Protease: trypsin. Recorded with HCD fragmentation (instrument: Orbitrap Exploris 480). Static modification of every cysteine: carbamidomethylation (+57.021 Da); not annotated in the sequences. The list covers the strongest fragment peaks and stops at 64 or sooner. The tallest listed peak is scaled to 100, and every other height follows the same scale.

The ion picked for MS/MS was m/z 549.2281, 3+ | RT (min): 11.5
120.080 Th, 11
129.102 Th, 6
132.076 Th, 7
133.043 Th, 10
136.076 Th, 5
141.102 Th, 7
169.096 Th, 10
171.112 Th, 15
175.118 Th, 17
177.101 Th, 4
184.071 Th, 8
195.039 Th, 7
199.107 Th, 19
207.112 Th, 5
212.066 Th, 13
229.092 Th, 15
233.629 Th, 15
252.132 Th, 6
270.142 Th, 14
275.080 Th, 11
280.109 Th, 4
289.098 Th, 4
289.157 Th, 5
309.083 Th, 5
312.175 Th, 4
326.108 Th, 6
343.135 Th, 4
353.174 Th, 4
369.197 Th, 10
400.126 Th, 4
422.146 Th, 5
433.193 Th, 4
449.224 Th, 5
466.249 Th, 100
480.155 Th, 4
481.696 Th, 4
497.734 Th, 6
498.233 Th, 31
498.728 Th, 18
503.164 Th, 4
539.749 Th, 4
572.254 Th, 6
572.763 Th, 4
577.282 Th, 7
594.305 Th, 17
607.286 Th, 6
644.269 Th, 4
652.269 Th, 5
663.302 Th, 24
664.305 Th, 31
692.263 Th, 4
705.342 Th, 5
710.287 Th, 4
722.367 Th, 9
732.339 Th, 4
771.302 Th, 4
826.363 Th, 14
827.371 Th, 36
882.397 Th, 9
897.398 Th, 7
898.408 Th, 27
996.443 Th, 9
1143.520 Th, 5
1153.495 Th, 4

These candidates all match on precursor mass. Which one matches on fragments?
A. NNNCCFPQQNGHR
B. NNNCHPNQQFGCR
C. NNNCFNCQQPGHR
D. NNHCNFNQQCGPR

C, which is NNNCFNCQQPGHR. Matched b and y ions: 9 for A, 7 for B, 15 for C and 2 for D.

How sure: confident, 99%
Fragment matches:
| m/z | ion |
|---|---|
| 120.080 | imm F |
| 133.043 | imm C(cam) |
| 175.118 | y1 |
| 212.066 | b2-17 |
| 229.092 | b2 |
| 233.629 | y4^2 |
| 275.080 | NC internal |
| 312.175 | y2 |
| 326.108 | b3-17 |
| 343.135 | b3 |
| 353.174 | y6-17^2 |
| 369.197 | y3 |
| 422.146 | NCF internal |
| 433.193 | y7-17^2 |
| 449.224 | y4-17 |
| 466.249 | y4 |
| 498.728 | y8^2 |
| 503.164 | b4 |
| 572.254 | y9^2 |
| 577.282 | y5-17 |
| 594.305 | y5 |
| 652.269 | y10^2 |
| 705.342 | y6-17 |
| 722.367 | y6 |
| 882.397 | y7 |
| 996.443 | y8 |